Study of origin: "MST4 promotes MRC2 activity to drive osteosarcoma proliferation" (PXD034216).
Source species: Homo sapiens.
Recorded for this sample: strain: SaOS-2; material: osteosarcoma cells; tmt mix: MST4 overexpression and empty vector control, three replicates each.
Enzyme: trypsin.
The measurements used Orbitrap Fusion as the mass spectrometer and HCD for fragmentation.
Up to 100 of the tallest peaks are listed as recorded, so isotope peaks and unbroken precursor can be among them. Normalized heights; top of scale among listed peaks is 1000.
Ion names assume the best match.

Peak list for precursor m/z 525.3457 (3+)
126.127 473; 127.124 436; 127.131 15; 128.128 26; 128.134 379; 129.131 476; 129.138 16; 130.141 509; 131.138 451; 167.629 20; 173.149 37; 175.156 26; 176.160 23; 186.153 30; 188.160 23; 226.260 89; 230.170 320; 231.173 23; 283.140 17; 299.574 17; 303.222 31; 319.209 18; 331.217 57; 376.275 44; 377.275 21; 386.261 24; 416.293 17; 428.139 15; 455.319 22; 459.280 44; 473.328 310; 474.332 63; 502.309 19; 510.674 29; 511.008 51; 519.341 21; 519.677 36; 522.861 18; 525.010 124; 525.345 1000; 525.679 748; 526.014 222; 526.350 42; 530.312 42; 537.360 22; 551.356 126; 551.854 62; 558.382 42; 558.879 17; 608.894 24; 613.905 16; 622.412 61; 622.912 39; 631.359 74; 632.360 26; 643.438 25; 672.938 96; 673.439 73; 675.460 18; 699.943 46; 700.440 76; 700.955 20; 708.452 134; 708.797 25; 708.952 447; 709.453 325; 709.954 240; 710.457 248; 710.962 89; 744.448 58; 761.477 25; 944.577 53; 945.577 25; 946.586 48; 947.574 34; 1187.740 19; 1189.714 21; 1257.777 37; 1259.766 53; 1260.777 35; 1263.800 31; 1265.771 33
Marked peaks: y1 (376.275), y2 (473.328), y5²⁺ (522.861), y6²⁺ (558.382), y7²⁺ (622.412), b1 (331.217), b2 (459.280), b3 (530.312), b4 (631.359), b5 (744.448), b6²⁺ (551.356), y2-H2O (455.319), y7-NH3²⁺ (613.905), a1 (303.222), precursor-H2O³⁺ (519.341), precursor-NH3³⁺ (519.677), precursor³⁺ (525.345), int ATLK(+229.16) (643.438), cleaved tag (230.170), reporter (126.127), reporter (127.124), reporter (127.131), reporter (128.128), reporter (128.134), reporter (129.131), reporter (129.138), reporter (130.141), reporter (131.138), cleaved tag iso1 (231.173), y1 iso1 (377.275), y2 iso1 (474.332), precursor³⁺ iso1 (525.679), precursor³⁺ iso2 (526.014), precursor³⁺ iso3 (526.350), b6²⁺ iso1 (551.854), y6²⁺ iso1 (558.879), y7²⁺ iso1 (622.912), b4 iso1 (632.360)
Best candidate: (+229.16)-TQATLK(+229.16)PK(+229.16) (very strong)
Modified residues: a TMT 6/10/11-plex tag on the N-terminus, a TMT 6/10/11-plex tag on K6 and a TMT 6/10/11-plex tag on K8
Theoretical neutral mass: 1573.0172 Da
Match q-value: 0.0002
Source protein: 28S rRNA (cytosine(4447)-C(5))-methyltransferase (NOP2, P46087)
Order not shown by the fragments: none